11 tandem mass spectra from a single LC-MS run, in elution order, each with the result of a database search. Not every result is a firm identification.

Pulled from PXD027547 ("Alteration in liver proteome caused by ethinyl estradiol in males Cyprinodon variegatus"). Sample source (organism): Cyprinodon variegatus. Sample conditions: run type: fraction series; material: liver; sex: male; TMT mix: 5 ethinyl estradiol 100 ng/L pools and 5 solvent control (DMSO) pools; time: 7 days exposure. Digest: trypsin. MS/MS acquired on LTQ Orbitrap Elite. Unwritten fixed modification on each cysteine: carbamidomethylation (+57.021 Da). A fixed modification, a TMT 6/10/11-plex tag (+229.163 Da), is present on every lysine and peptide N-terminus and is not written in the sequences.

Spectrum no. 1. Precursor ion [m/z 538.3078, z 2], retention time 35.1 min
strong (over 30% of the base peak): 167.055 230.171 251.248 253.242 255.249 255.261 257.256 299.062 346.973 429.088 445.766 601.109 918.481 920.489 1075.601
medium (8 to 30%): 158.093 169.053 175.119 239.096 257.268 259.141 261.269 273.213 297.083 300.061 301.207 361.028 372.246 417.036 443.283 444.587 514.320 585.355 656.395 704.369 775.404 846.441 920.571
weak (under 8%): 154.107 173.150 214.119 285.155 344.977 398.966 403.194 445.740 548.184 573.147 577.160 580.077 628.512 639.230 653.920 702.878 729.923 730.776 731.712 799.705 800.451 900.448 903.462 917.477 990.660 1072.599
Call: AAAAAAGSTR
Probability correct: 90%
Chemical formula: C41[13C]4H79N14[15N]O15; Monoisotopic mass: 1074.5985 Da; Error: +2.4 ppm; Intensity explained: 23%; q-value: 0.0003; Source protein: Nucleolar and coiled-body phosphoprotein 1 (A0A3Q2DQP5); Location: 109-118; Species: Cyprinodon variegatus
Fragment assignments:
m/z 158.093: y1-NH3
m/z 175.119: y1
m/z 230.171: tag ion
m/z 259.141: y2-NH3
m/z 273.213: a1
m/z 301.207: b1
m/z 372.246: b2
m/z 403.194: y4-NH3
m/z 443.283: b3
m/z 514.320: b4
m/z 585.355: b5
m/z 656.395: b6
m/z 704.369: y8
m/z 775.404: y9
m/z 800.451: b8
m/z 1075.601: prec

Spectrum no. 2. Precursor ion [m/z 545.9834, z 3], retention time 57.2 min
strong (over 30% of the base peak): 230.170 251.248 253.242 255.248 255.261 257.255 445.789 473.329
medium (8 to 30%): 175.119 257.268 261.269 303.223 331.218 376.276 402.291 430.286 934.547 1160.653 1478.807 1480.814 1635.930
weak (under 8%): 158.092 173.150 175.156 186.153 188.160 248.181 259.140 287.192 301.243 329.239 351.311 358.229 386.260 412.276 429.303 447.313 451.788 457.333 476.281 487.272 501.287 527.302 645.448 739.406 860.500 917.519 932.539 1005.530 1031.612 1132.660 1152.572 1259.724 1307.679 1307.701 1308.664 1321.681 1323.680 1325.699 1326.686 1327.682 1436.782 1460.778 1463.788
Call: VSEKEEVTTR
Probability correct: 90%
Chemical formula: C64[13C]8H124N16[15N]2O24; Monoisotopic mass: 1634.9245 Da; Error: +2.4 ppm; Intensity explained: 17%; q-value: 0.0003; Source protein: Lamin B2 (A0A3Q2CXX1); Location: 63-72; Species: Cyprinodon variegatus
Fragment assignments:
m/z 158.092: y1-NH3
m/z 175.119: y1
m/z 230.170: tag ion
m/z 259.140: y2-NH3
m/z 301.243: a1
m/z 329.239: b1
m/z 451.788: b4²⁺
m/z 476.281: y4
m/z 527.302: b3-H2O
m/z 1031.612: b5
m/z 1132.660: a6
m/z 1160.653: b6
m/z 1259.724: b7
m/z 1307.701: y9
m/z 1635.930: prec

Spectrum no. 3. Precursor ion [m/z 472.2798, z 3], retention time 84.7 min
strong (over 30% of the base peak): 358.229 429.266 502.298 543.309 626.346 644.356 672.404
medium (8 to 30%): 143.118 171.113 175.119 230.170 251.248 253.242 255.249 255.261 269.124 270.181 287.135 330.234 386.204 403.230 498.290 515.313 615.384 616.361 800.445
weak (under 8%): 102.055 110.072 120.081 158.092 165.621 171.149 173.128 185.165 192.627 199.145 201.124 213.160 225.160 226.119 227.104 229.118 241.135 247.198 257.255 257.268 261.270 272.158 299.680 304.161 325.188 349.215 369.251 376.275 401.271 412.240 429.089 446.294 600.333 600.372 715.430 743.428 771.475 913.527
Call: QANTVGLVVER
Probability correct: 99%
Chemical formula: C58[13C]4H108N17[15N]O19; Monoisotopic mass: 1413.8143 Da; Error: +2.3 ppm; Intensity explained: 81%; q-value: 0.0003; Source protein: 3-hydroxyanthranilate 3,4-dioxygenase (HAAO, A0A3Q2D658); Location: 99-109; Species: Cyprinodon variegatus
Fragment assignments:
m/z 102.055: imm(E)
m/z 143.118: internal GL-CO
m/z 158.092: y1-NH3
m/z 171.113: internal GL
m/z 171.149: internal VV-CO
m/z 173.128: internal TV-CO
m/z 175.119: y1
m/z 185.165: internal LV-CO
m/z 199.145: internal VV
m/z 201.124: internal TV
m/z 213.160: internal LV
m/z 229.118: internal VE
m/z 230.170: tag ion
m/z 270.181: internal VGL
m/z 287.135: y2-NH3
m/z 299.680: y5-NH3²⁺
m/z 304.161: y2
m/z 330.234: a1
m/z 358.229: b1
m/z 369.251: internal VGLV
m/z 386.204: y3-NH3
m/z 401.271: a2
m/z 403.230: y3
m/z 412.240: b2-NH3
m/z 429.266: b2
m/z 502.298: y4
m/z 515.313: a3
m/z 543.309: b3
m/z 615.384: y5
m/z 616.361: a4
m/z 626.346: b4-H2O
m/z 644.356: b4
m/z 672.404: y6
m/z 715.430: a5
m/z 743.428: b5
m/z 771.475: y7
m/z 800.445: b6
m/z 913.527: b7

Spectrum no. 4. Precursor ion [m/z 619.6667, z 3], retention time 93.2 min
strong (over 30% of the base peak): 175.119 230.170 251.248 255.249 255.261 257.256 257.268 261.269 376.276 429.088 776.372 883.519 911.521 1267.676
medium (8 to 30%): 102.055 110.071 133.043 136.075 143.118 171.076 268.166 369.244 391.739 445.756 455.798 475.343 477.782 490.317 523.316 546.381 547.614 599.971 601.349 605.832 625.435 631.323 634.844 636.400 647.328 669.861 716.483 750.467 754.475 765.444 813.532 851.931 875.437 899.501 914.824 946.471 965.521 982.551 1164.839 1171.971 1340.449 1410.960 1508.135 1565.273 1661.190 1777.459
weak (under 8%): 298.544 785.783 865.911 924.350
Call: RPGLEEAVEGACAIR
Probability correct: 99%
Chemical formula: C75[13C]4H134N23[15N]O25S; Monoisotopic mass: 1855.9777 Da; Error: +0.3 ppm; Intensity explained: 41%; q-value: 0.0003
Fragment assignments:
m/z 102.055: imm(E)
m/z 133.043: imm(C(cam))
m/z 175.119: y1
m/z 230.170: tag ion
m/z 268.166: internal PGL
m/z 391.739: b5²⁺
m/z 523.316: b3-NH3
m/z 605.832: b9²⁺
m/z 636.400: b4-NH3
m/z 647.328: y6
m/z 669.861: b11²⁺
m/z 765.444: b5-NH3
m/z 776.372: y7
m/z 875.437: y8
m/z 883.519: a6
m/z 911.521: b6
m/z 946.471: y9
m/z 965.521: b7-NH3
m/z 982.551: b7
m/z 1267.676: b10

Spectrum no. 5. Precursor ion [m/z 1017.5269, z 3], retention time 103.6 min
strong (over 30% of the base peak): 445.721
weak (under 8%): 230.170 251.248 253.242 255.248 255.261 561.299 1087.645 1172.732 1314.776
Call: VDKGTAGLNGTDGETTTQGLDGLSER
Probability correct: 60%
Other candidates: other [40%]
Fragment assignments:
m/z 230.170: tag ion
m/z 561.299: y5
m/z 1087.645: b7
m/z 1314.776: b9

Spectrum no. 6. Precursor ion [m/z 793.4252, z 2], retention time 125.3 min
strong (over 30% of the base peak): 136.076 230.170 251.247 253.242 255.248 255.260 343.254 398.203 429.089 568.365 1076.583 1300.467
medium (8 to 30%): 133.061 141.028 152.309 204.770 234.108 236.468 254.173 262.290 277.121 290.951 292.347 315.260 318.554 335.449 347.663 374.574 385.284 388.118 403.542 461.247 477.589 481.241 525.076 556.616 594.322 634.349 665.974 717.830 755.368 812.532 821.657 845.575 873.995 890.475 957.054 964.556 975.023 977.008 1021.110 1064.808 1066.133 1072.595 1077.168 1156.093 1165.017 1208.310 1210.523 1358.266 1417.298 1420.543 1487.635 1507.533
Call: LPQPPEGQIYTN
Probability correct: 90%
Chemical formula: C69[13C]4H113N16[15N]O22; Monoisotopic mass: 1584.8351 Da; Error: +0.5 ppm; Intensity explained: 19%; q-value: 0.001; Source protein: Ubiquitin-conjugating enzyme E2 variant 1 (A0A3Q2EGI5); Location: 136-147; Species: Cyprinodon variegatus
Fragment assignments:
m/z 133.061: y1
m/z 136.076: imm(Y)
m/z 230.170: tag ion
m/z 234.108: y2
m/z 315.260: a1
m/z 343.254: b1
m/z 568.365: b3
m/z 1076.583: b8

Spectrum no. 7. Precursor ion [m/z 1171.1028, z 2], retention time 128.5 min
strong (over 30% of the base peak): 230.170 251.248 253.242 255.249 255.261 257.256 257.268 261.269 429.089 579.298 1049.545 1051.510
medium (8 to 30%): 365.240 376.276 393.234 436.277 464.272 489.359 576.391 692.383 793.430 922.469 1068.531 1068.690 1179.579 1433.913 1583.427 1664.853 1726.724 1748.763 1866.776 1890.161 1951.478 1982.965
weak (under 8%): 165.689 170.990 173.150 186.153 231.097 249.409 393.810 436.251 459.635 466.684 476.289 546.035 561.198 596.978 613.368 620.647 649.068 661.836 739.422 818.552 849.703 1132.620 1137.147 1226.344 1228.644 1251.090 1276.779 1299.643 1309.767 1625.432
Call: YADLTEEQLPSCESLK
Probability correct: 99%
Chemical formula: C96[13C]8H167N21[15N]2O35S; Monoisotopic mass: 2340.1925 Da; Error: -0.6 ppm; Intensity explained: 39%; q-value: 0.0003; Source protein: Phosphoglycerate mutase (A0A3Q2CZN2); Location: 141-156; Species: Cyprinodon variegatus
Fragment assignments:
m/z 230.170: tag ion
m/z 365.240: a1
m/z 376.276: y1
m/z 393.234: b1
m/z 436.277: a2
m/z 464.272: b2
m/z 489.359: y2
m/z 561.198: internal PSCES
m/z 576.391: y3
m/z 579.298: b3
m/z 692.383: b4
m/z 793.430: b5
m/z 922.469: b6
m/z 1049.545: y7
m/z 1051.510: b7
m/z 1179.579: b8

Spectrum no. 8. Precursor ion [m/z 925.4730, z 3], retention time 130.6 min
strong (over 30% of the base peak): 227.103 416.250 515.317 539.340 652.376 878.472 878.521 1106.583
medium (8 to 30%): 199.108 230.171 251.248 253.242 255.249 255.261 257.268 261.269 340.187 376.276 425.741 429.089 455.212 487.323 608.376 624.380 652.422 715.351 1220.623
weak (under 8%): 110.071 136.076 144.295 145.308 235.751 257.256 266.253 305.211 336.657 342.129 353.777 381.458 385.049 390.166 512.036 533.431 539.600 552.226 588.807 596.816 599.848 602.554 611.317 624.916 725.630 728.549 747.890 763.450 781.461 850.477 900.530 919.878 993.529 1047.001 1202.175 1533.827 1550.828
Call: WVHPEIDNPEYTADPEIYK
Probability correct: 99%
Chemical formula: C123[13C]8H190N26[15N]2O38; Monoisotopic mass: 2773.4005 Da; Error: -1.2 ppm; Intensity explained: 65%; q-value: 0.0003
Fragment assignments:
m/z 110.071: imm(H)
m/z 136.076: imm(Y)
m/z 199.108: internal PE-CO
m/z 227.103: internal PE
m/z 230.171: tag ion
m/z 340.187: internal PEI
m/z 342.129: internal DPE
m/z 376.276: y1
m/z 390.166: internal PEY
m/z 416.250: b1
m/z 455.212: internal PEID
m/z 487.323: a2
m/z 515.317: b2
m/z 539.340: y2
m/z 624.380: a3
m/z 652.376: b3
m/z 652.422: y3
m/z 715.351: b10-NH3²⁺
m/z 763.450: y4-H2O
m/z 781.461: y4
m/z 850.477: a5
m/z 878.472: b5
m/z 878.521: y5
m/z 1106.583: b7
m/z 1220.623: b8

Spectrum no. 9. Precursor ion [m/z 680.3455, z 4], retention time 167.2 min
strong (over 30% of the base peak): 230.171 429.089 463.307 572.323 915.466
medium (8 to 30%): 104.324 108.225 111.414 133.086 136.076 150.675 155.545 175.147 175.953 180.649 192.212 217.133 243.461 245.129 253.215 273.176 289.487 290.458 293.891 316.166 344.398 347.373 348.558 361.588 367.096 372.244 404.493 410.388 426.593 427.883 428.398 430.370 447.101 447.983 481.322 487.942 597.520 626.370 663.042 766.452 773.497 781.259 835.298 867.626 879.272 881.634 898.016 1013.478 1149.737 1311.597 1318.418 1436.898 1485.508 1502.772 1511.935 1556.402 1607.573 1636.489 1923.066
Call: AAEAIDDIPFAMTSSDDIYSK
Probability correct: 90%
Chemical formula: C114[13C]8H190N24[15N]2O41S; Monoisotopic mass: 2717.3512 Da; Error: +0.6 ppm; Intensity explained: 21%; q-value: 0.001; Source protein: Protein disulfide-isomerase (A0A3Q2CL87); Location: 174-194; Species: Cyprinodon variegatus
Fragment assignments:
m/z 136.076: imm(Y)
m/z 230.171: tag ion
m/z 372.244: b2
m/z 463.307: y2
m/z 572.323: b4
m/z 626.370: y3
m/z 915.466: b7

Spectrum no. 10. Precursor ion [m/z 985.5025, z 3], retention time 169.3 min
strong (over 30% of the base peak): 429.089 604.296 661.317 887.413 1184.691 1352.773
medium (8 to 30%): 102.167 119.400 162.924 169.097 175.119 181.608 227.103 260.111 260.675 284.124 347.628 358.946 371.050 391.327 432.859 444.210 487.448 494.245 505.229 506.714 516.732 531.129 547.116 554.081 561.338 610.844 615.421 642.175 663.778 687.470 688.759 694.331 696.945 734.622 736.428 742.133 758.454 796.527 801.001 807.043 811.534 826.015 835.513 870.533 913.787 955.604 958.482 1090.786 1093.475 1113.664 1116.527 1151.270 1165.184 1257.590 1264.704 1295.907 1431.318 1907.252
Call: DCVGPEVEAACANPAAGSVILLENLR
Probability correct: 90%
Chemical formula: C122[13C]4H209N34[15N]O42S2; Monoisotopic mass: 2953.4840 Da; Error: +0.6 ppm; Intensity explained: 30%; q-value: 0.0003
Fragment assignments:
m/z 175.119: y1
m/z 284.124: internal GPE
m/z 505.229: b2
m/z 604.296: b3
m/z 661.317: b4
m/z 870.533: y7
m/z 887.413: b6
m/z 1113.664: y10
m/z 1184.691: y11
m/z 1257.590: b10
m/z 1352.773: y13

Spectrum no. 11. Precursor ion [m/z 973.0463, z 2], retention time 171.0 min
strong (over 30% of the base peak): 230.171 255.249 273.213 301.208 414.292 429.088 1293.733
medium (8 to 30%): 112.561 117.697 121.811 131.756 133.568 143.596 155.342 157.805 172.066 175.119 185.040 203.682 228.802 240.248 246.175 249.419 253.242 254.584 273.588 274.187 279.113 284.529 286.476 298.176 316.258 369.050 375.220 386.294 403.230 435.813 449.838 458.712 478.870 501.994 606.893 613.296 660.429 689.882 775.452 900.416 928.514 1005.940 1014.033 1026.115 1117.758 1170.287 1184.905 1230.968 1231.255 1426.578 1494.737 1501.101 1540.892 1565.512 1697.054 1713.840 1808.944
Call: AIFVDLEPTVIDEVR
Probability correct: 99%
Chemical formula: C86[13C]4H146N19[15N]O27; Monoisotopic mass: 1944.0771 Da; Error: +0.5 ppm; Intensity explained: 23%; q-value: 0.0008
Fragment assignments:
m/z 175.119: y1
m/z 230.171: tag ion
m/z 273.213: a1
m/z 274.187: y2
m/z 301.208: b1
m/z 386.294: a2
m/z 403.230: y3
m/z 414.292: b2
m/z 660.429: b4
m/z 775.452: b5
m/z 928.514: y8